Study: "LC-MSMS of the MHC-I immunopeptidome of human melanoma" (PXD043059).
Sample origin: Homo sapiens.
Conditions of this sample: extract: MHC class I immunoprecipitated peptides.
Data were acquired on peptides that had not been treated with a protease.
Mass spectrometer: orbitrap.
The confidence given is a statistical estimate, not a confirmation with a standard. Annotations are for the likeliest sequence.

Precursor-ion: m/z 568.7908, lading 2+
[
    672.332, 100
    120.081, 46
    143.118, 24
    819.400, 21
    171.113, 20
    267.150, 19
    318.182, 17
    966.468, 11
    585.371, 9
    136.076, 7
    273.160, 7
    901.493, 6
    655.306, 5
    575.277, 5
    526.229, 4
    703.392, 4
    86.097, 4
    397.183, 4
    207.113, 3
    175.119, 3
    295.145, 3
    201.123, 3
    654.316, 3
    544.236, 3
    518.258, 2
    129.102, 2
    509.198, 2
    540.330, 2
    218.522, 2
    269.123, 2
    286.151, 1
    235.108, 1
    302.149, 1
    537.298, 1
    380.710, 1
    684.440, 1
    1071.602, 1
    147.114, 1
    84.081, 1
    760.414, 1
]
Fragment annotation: imm. K-NH3 84.081; imm. F 120.081; y1-H2O 129.102; a2 143.118; y1 147.114; b2 171.113; int. FF-CO 267.150; int. PGN 269.123; int. FF 295.145; int. FPG 302.149; b3 318.182; int. PGNQ 397.183; y4 518.258; int. PGNQE 526.229; y5 575.277; y6-H2O 654.316; y6-NH3 655.306; y6 672.332; y7 819.400; y8 966.468
ID: AVFFPGNQEK
Posterior probability: 99%
Modified residues: none
Molecular formula: C53H77N13O15
Monoisotopic mass: 1135.5662 Da
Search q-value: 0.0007
Source protein: Transmembrane glycoprotein NMB (GPNMB, Q14956)
Protein positions: 550-559
Measured neutral mass: 1135.567 Da
Residues the ladder does not order: A1-V2, N7-E9